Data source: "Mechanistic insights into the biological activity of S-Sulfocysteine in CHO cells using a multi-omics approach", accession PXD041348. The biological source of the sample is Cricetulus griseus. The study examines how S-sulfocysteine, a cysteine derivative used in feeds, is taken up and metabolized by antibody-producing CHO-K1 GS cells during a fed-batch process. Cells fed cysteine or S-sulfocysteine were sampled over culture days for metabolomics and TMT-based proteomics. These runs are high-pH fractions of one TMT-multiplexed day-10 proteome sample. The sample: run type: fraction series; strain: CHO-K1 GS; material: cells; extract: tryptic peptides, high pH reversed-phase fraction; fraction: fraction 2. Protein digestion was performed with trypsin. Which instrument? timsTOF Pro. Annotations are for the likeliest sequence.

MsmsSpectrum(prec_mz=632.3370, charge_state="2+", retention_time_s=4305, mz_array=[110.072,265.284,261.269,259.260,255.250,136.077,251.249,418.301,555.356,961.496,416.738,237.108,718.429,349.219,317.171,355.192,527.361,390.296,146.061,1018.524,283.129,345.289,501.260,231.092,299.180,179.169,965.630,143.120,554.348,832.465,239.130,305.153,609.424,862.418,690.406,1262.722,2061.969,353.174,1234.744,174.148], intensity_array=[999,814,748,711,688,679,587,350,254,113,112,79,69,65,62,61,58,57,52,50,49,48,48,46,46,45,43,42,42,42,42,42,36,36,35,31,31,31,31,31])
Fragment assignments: {"b1": 418.301, "b2": 555.356, "b3": 718.429, "b4": 832.465, "b4^2": 416.738, "b5": 961.496, "b6": 1018.524, "b6-NH3^2": 501.260, "a1": 390.296, "a2": 527.361, "imm. H": 110.072, "imm. Y": 136.077}
Leading candidate: (tmtpro)-LHYNEGLN
Match confidence: 0.98
Modifications: a TMTpro tag on the N-terminus | Molecular formula: C50[13C]7H87N13[15N]2O17 | Calculated mass: 1262.6580 Da | Bonds covered: 6 of 7 | Specificity: one end was not made by the enzyme